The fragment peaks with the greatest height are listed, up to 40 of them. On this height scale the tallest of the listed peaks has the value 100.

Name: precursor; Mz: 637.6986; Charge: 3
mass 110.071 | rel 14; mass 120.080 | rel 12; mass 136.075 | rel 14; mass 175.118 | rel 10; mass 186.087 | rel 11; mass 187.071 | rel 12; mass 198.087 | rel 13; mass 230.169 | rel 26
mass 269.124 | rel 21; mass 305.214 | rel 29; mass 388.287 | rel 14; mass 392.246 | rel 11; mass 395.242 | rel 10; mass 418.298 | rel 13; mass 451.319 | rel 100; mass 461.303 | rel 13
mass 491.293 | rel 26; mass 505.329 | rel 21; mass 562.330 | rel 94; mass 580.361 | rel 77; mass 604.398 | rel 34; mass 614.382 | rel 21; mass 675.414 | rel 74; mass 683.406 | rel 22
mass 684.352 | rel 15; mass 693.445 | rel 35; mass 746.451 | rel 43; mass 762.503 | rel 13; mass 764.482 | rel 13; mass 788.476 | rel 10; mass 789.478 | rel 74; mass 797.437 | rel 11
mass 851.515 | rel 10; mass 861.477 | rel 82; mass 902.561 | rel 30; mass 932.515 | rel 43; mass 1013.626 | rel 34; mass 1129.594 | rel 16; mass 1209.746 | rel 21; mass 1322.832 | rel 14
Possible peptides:
- (+304.21)-WAIADAQSAIEK(+304.21): 0.99
Calculated monoisotopic mass: 1910.0759 Da
Matched intensity: 57%
Backbone bonds with an ion: 11 of 11
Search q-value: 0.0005
Measured neutral mass: 1910.074 Da
Fragment matches: [(451.319, "y1"), (562.330, "b2"), (861.477, "b5"), (580.361, "y2"), (675.414, "b3"), (746.451, "b4"), (932.515, "b6"), (693.445, "y3"), (305.214, "intact tag"), (491.293, "b1"), (1129.594, "b8-H2O"), (764.482, "y4"), (187.071, "internal AD"), (851.515, "y5")]

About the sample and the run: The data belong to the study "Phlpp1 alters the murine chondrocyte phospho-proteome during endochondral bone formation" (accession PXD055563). The sample was prepared from Mus musculus. The sample: material: chondrocytes; extract: total protein (unenriched); fraction: 09. The proteins had been digested by trypsin. Spectrometer: Orbitrap Fusion Lumos.